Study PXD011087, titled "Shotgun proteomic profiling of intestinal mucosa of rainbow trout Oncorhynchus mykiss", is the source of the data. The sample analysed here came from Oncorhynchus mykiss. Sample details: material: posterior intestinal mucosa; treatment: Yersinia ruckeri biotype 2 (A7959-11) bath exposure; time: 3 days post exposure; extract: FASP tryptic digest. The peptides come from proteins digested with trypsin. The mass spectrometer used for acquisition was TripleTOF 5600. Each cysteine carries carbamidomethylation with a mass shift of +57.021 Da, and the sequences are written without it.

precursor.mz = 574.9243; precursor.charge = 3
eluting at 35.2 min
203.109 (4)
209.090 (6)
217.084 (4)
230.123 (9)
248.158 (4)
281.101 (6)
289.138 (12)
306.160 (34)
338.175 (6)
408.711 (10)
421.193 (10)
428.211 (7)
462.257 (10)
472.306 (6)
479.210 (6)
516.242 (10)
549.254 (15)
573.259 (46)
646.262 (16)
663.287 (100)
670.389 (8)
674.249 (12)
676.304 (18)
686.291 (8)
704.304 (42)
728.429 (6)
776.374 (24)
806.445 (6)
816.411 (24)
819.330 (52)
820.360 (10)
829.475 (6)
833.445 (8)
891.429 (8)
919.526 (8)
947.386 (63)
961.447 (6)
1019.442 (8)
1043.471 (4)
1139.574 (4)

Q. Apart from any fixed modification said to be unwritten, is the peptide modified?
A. No modifications to list.

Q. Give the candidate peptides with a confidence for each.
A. RTEEGMDQINQDMR (0.99)

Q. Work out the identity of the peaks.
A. 663.287: y5+, 947.386: b8+, 819.330: b7+, 573.259: b5+, 704.304: b6+, 306.160: y2+, 776.374: y6+, 676.304: a6+, 646.262: y5-NH3+, 549.254: y4+, 289.138: y2-NH3+, 421.193: y3+, 516.242: b4+, 1019.442: y8+, 686.291: b6-H2O+

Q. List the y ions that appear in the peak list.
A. y2, y3, y4, y5, y6 and y8.

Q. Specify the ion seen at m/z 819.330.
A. Ion b7+ is the peak at m/z 819.330: the first 7 residues (RTEEGMD), charge 1+.

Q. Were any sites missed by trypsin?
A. Yes: after R1 (1 in all).

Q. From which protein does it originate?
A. Synaptosomal-associated protein (A0A8C7SPW3), residues 130 to 143.